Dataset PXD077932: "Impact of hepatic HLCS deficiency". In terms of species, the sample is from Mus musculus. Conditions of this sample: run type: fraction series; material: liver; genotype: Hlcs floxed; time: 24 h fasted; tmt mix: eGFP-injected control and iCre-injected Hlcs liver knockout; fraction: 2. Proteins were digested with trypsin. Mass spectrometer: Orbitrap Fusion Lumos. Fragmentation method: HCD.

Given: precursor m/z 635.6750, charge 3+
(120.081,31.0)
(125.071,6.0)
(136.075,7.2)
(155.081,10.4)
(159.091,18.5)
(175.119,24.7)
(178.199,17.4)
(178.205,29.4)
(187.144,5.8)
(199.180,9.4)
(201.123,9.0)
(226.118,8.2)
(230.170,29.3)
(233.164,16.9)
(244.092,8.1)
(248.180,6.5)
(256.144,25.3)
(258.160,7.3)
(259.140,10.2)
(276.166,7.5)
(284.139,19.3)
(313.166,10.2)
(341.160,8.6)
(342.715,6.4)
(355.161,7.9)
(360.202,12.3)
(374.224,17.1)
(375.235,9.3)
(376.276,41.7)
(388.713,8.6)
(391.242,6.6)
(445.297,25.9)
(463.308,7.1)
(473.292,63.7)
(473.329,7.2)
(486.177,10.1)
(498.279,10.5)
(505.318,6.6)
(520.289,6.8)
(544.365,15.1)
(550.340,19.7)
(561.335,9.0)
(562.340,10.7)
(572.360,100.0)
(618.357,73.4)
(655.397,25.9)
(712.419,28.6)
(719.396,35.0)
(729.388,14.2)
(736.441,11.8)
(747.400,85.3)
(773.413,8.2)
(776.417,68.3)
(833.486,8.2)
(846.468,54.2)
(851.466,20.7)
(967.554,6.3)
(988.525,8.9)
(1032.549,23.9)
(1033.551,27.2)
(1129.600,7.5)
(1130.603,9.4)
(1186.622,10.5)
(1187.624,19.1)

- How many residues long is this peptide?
  Peptide length = 16 residues.

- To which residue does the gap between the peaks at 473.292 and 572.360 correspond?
  Between the peaks lies a gap of 99.068, matching valine (V), for which the residue mass is 99.068.

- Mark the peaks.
  175.119,y1 +R
276.166,y2 +T
375.235,y3 +V
561.335,y5 +SV
618.357,y6 +G
747.400,y7 +E
846.468,y8 +V
1032.549,y9 +W
1129.600,y10 +P
1186.622,y11 +G
374.224,b2 +(+229.16)-GS
473.292,b3 +V
572.360,b4 +V
719.396,b5 +M(+15.99)
776.417,b6 +G
259.140,y2-17
729.388,y7-18
655.397,b5-64
712.419,b6-64
445.297,a3
544.365,a4
155.081,int GP
201.123,int VT
256.144,int PW-28
284.139,int PW
341.160,int GPW
159.091,W immonium
230.170,cleaved tag
1033.551,y9 M+1
1130.603,y10 M+1

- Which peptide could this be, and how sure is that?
  - (+229.16)-GSVVM(+15.99)GPWVEGSVVTR	99%